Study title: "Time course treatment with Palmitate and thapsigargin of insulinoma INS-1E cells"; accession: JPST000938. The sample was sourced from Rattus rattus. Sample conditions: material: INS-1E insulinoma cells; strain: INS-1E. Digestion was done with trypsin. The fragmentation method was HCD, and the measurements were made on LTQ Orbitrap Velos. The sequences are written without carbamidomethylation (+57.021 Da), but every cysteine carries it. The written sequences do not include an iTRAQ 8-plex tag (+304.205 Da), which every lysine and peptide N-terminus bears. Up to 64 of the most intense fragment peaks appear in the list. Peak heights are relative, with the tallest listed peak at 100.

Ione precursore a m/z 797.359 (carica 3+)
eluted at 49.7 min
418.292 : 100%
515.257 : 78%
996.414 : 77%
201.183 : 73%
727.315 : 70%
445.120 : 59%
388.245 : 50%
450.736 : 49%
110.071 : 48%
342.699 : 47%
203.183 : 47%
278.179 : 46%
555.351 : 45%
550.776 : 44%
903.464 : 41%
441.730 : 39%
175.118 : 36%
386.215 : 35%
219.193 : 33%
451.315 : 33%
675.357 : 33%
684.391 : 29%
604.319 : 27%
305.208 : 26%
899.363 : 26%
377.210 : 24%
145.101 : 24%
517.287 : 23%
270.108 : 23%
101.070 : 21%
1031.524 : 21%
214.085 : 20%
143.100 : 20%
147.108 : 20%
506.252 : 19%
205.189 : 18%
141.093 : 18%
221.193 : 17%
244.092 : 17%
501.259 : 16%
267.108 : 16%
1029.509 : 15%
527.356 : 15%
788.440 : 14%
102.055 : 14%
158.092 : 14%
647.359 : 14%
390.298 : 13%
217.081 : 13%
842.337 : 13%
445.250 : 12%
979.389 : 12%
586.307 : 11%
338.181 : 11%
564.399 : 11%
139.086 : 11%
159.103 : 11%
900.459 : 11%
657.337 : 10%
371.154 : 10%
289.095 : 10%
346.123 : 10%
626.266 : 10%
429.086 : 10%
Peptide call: LHESEEAFM(ox)PGDTCQYR, probability 99%
Formula: C94[13C]7H152N27[15N]O35S2; Calculated monoisotopic mass: 2389.0622 Da; Share of listed intensity explained: 60%; Source protein: Small membrane A-kinase anchor protein (C9h2orf88, A0ABK0LCK5)
Peaks accounted for: Q immonium at 101.070, E immonium at 102.055, H immonium at 110.071, y1-NH3+ at 158.092, y1+ at 175.118, internal ES at 217.081, internal HE at 267.108, internal PGD at 270.108, b2++ at 278.179, internal CQ at 289.095, whole tag at 305.208, y2+ at 338.181, b3++ at 342.699, internal ESE at 346.123, internal PGDT at 371.154, b4-H2O++ at 377.210, b4++ at 386.215, a1+ at 390.298, b1+ at 418.292, b5-H2O++ at 441.730, b5++ at 450.736, b6-H2O++ at 506.252, b6++ at 515.257, a2+ at 527.356, b7++ at 550.776, b2+ at 555.351, y4+ at 626.266, b3+ at 684.391, y5+ at 727.315, y6+ at 842.337, y7+ at 899.363, b5+ at 900.459, y8-NH3+ at 979.389, y8+ at 996.414, b6+ at 1029.509